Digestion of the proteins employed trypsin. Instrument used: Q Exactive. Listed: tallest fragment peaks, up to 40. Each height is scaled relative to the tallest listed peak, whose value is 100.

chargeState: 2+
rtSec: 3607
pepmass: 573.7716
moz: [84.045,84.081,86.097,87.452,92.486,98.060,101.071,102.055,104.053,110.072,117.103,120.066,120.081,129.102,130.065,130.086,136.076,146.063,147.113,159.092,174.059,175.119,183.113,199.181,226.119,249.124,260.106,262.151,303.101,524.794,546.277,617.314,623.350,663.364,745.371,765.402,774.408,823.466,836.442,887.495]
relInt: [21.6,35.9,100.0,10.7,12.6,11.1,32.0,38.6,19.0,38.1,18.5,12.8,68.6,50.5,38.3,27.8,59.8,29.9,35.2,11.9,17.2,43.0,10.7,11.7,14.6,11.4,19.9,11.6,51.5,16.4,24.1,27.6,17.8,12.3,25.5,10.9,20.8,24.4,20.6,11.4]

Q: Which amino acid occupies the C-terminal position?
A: R = arginine.

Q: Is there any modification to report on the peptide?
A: Yes (acetylation on the N-terminus).

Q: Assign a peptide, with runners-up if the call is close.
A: [Acetyl]-MEVQAHFSR
ID confidence: high, 99%
Not ruled out: none found

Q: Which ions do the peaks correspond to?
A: immonium F (120.081), b2+ (303.101), y1+ (175.119), immonium E (102.055), immonium H (110.072), immonium Q (101.071), a1+ (146.063), y5+ (617.314), y6+ (745.371), y4+ (546.277), immonium E-H2O (84.045), immonium M (104.053), b1+ (174.059), y2+ (262.151)

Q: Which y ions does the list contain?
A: y1, y2, y4, y5 and y6.

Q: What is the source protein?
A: mitogen-activated protein kinase (mapk13, A0A8C4H7M0), residues 1 to 9.

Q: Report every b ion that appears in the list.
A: b1 and b2.

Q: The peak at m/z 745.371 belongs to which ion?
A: The ion at m/z 745.371 is y6+, corresponding to the last 6 residues (QAHFSR), charge 1+.